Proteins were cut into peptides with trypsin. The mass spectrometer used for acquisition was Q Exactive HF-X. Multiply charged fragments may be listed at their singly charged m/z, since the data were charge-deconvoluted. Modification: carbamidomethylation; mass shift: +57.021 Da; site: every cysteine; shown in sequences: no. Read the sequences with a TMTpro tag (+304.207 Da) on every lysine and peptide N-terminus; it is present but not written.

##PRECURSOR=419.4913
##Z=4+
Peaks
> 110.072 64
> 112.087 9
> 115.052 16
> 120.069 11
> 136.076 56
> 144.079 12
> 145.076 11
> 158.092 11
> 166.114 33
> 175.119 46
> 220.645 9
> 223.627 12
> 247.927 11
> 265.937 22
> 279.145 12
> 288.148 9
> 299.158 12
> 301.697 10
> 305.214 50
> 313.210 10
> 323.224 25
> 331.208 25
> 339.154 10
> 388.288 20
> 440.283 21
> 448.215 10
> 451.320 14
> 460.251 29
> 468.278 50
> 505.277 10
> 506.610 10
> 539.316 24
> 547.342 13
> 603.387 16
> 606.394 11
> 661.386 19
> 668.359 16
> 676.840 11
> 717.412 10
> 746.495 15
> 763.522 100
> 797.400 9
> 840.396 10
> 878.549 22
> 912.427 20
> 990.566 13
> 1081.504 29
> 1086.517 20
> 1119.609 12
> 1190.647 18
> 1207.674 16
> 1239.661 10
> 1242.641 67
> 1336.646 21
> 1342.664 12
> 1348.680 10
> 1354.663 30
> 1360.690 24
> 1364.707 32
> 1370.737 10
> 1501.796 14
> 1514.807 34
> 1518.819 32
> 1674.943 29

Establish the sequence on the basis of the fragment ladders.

The neutral mass of the precursor (m/z 419.4913, 4+) is 1673.936 Da.

Reading the y ions from the C-terminus, with water plus a proton (19.018) as the start:
y1 451.320: +432.302 = K(+304.21)
y3 763.522: +312.202 = possibly R + R
y4 878.549: +115.027 = D
y? 1207.674: +329.125 = residues not identified by this step
From: last y ion; to: whole peptide (MH+); difference: 467.27 = Y with the terminal +304.21

We read the b series from the N-terminus, starting from a proton (1.007):
b1 468.278: +467.271 = Y with the terminal +304.21
b2 539.316: +71.038 = A
b3 668.359: +129.043 = E
b4 797.400: +129.041 = E
b5 912.427: +115.027 = D
What remains between the final b ion and the whole peptide (MH+, less water)? 744.51 = residues not identified by this step

So far the sequence reads YAEED<gap 312.202>K, with masses in place of the unread parts.

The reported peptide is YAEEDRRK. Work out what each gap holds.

- RR: calculated 312.202, observed 312.202
Its calculated mass is 1673.935 Da, and the precursor gives 1673.936.

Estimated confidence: very strong
What each peak is: 451.320 = y1, 763.522 = y3, 878.549 = y4, 1207.674 = y7, 468.278 = b1, 539.316 = b2, 668.359 = b3, 797.400 = b4, 912.427 = b5, 746.495 = y3-NH3, 990.566 = y5-NH3, 1119.609 = y6-NH3, 1190.647 = y7-NH3, 440.283 = a1, 1674.943 = precursor, 112.087 = imm. R-NH3, 136.076 = imm. Y, 305.214 = intact tag